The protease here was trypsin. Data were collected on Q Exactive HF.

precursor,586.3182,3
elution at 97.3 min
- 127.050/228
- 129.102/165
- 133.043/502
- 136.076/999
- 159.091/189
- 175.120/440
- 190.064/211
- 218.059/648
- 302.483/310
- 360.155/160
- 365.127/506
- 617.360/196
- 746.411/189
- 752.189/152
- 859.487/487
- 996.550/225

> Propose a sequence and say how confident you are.
1. C[Carbamidomethyl]GFLGLLHLEIVTER: almost certain, 99%

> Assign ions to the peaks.
b2	218.059
b3	365.127
a1	133.043
y7	859.487
y1	175.120
y8	996.550
a2	190.064
y5	617.360
y6	746.411

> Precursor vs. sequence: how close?
Calc. m/z 586.3187, error -0.8 ppm.

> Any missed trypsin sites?
No missed cleavages.

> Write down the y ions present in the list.
y1, y5, y6, y7 and y8.